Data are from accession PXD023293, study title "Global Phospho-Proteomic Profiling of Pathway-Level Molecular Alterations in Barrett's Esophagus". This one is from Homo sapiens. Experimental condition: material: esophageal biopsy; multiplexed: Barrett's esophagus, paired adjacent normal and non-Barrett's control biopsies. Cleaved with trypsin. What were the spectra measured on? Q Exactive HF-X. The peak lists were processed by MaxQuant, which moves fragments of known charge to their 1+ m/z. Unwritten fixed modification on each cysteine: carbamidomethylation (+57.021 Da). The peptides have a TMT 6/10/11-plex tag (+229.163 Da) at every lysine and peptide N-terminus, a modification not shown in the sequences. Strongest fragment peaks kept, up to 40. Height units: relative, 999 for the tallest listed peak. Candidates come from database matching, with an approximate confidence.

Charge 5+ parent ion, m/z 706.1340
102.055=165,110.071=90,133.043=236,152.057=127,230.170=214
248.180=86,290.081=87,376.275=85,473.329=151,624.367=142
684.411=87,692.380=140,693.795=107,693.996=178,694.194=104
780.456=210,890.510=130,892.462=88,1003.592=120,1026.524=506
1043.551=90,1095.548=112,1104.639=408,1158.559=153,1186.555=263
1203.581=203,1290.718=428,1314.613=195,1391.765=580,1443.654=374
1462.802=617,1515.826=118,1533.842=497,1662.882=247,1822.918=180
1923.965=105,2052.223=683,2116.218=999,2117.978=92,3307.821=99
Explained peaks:
  376.275 y1
  473.329 y2
  890.510 y5
  1003.592 y6
  1104.639 y7
  1290.718 y8
  1391.765 y9
  1462.802 y10
  1533.842 y11
  1662.882 y12
  1822.918 y13
  1923.965 y14
  624.367 b4
  780.456 b6
  1026.524 b8
  1186.555 b9
  1314.613 b10
  1443.654 b11
  1515.826 y11-H2O
  1158.559 a9
  290.081 int EC
  102.055 imm E
  110.071 imm H
  133.043 imm C(cam)
  230.170 intact tag
Likeliest peptide: VGHTVGMDCQECTCEAATWTLTCRPK [almost certain]
Modified residues: only the fixed ones; Monoisotopic mass: 3525.6337 Da; Intensity explained: 66%; Cleavages seen: 18 of 25; Species: Homo sapiens; Order not fixed by the main ion series: V1-T4, V5-G6, M7-D8, T22-R24